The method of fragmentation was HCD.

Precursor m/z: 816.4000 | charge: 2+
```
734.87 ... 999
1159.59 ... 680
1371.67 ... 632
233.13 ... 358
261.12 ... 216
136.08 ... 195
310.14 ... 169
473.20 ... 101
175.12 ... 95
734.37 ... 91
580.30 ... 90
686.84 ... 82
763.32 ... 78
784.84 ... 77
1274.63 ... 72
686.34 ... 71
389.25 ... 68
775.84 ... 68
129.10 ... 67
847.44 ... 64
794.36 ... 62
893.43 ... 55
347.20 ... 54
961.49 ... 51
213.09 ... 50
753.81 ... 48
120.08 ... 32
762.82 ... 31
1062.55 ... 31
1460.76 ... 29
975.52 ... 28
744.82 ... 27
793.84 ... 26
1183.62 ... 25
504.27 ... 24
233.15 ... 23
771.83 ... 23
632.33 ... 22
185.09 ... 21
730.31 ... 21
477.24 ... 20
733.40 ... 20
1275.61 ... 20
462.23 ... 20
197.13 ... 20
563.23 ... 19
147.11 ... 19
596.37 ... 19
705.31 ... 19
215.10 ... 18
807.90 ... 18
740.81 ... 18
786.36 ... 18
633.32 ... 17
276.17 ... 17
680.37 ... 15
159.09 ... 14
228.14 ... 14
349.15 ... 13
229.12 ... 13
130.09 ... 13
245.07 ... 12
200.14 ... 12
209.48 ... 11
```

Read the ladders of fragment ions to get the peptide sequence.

The neutral mass of the precursor (m/z 816.4000, 2+) is 1630.785 Da.

In the y series, reading runs from the C-terminus and begins at water plus a proton (19.018):
y1 175.12: +156.10 = R
y2 276.17: +101.05 = T
y3 389.25: +113.08 = L/I
y4 504.27: +115.02 = D
y5 633.32: +129.05 = E
y6 734.37: +101.05 = T
y7 847.44: +113.07 = L/I
y9 1062.55: +215.11 = a gap that may be K + S, or N + T, or Q + S (this step gives no order)
y10 1159.59: +97.04 = P
y11 1274.63: +115.04 = D
y12 1371.67: +97.04 = P
Interval from the last y ion to the full peptide (MH+): 260.12 = a gap that may be L/I + M(+15.99), or P + Y (this step gives no order)

b ions in order from the N-terminus, measured from a proton (1.007):
b2 261.12: +260.11 = a gap that may be L/I + M(+15.99), or P + Y (this step gives no order)
b4 473.20: +212.08 = a gap that may be D + P (this step gives no order)

These singly charged ions give only part of the sequence: {260.11}PDP{215.11}LTEDLTR. Read L as L or I.

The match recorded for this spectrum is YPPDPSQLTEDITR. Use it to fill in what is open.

YP accounts for the 260.11 gap (calc. 260.116).
SQ accounts for the 215.11 gap (calc. 215.091).
Peptide mass: 1630.784 Da (calculated).

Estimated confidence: very strong
Peak annotations: 175.12 y1 +R, 276.17 y2 +T, 389.25 y3 +I, 504.27 y4 +D, 633.32 y5 +E, 734.37 y6 +T, 847.44 y7 +L, 975.52 y8 +Q, 1062.55 y9 +S, 1159.59 y10 +P, 580.30 y10++, 1274.63 y11 +D, 1371.67 y12 +P, 686.34 y12++, 734.87 y13++ +P, 261.12 b2 +YP, 473.20 b4 +PD, 233.13 a2, 185.09 int. PS, 213.09 int. PD, 229.12 int. DI, 310.14 int. PPD, 136.08 immonium Y, 686.84 y12++ 13C